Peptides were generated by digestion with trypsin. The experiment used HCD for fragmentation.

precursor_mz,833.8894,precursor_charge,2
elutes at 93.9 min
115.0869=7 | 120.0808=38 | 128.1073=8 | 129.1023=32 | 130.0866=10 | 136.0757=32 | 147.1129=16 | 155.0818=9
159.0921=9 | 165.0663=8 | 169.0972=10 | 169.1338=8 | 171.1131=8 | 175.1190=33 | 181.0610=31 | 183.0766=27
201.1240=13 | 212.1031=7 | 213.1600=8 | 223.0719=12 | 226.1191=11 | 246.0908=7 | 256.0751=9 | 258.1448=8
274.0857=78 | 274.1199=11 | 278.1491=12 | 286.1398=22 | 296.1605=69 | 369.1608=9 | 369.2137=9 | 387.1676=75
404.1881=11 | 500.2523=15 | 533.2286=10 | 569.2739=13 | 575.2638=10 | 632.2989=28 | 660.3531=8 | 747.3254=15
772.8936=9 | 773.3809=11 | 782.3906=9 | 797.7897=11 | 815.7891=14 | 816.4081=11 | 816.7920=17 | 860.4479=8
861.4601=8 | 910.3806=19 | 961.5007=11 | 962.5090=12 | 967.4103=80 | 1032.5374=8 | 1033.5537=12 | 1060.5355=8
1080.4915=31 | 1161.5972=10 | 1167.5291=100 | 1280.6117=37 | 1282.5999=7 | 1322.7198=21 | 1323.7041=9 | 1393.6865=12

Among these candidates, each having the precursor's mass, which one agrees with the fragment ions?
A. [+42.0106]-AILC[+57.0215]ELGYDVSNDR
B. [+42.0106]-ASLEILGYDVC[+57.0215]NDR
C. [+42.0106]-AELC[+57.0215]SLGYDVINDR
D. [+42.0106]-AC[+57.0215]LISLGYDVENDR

Option D. Matched b and y ions per candidate: 4 for A, 2 for B, 2 for C and 14 for D.

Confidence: 0.85
Labelled peaks: 175.1190 is y(1); 404.1881 is y(3); 533.2286 is y(4); 632.2989 is y(5); 747.3254 is y(6); 910.3806 is y(7); 967.4103 is y(8); 1080.4915 is y(9); 1167.5291 is y(10); 1280.6117 is y(11); 1393.6865 is y(12); 274.0857 is b(2); 387.1676 is b(3); 500.2523 is b(4); 575.2638 is y(10)-H2O(2+); 256.0751 is b(2)-H2O; 369.1608 is b(3)-H2O; 569.2739 is b(5)-H2O; 246.0908 is a(2); 171.1131 is int. LG; 201.1240 is int. IS; 258.1448 is int. SLG; 274.1199 is int. C[+57.0215]L; 136.0757 is Y immonium